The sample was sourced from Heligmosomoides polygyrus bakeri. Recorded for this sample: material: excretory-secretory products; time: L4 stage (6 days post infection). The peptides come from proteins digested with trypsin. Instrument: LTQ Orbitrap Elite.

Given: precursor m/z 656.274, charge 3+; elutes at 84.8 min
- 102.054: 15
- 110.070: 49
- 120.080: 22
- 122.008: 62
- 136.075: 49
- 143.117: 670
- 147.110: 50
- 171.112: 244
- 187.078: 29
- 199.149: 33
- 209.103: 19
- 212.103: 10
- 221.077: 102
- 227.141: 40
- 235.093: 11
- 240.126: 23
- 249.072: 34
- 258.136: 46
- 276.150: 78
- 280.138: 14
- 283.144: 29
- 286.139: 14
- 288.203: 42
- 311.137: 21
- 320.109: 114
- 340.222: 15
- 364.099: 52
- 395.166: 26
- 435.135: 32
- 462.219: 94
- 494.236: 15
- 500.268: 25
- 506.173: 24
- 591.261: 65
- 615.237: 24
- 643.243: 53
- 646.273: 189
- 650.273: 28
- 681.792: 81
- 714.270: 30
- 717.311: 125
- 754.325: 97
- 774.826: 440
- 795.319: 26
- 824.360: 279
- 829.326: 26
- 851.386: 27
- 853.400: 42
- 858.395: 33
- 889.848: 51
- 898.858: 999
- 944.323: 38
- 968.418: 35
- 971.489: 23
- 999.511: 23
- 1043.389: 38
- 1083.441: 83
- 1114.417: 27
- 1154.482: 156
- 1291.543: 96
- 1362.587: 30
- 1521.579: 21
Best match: GLC(+45.99)VDAAHADDVYEGEEK
Chance of being right: 0.99
PTMs: methylthio (MMTS) blocking on C3
Formula: C81H123N21O32S2
Bonds covered: 13 of 17
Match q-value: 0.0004
Species: Heligmosomoides polygyrus
Cleavage: one end was not made by the enzyme
Residues whose order the peaks leave open: G1-L2, G15-K18
Annotation:
y(4) 462.219
y(5) 591.261
y(6) 754.325
y(7) 853.400
y(8) 968.418
y(9) 1083.441
y(10) 1154.482
y(11) 1291.543
y(11)++ 646.273
y(12) 1362.587
y(12)++ 681.792
y(13)++ 717.311
y(14)++ 774.826
y(15)++ 824.360
y(16)++ 898.858
b(2) 171.112
b(3) 320.109
y(16)-H2O++ 889.848
b(8)-H2O 795.319
a(2) 143.117
precursor-H2O+++ 650.273
int AH 209.103
int C(+45.99)V-CO 221.077
int C(+45.99)V 249.072
int AAH 280.138
int VDA 286.139
int C(+45.99)VD 364.099
int DAAH 395.166
int C(+45.99)VDA 435.135
Imm-E 102.054
Imm-H 110.070
Imm-Y 136.075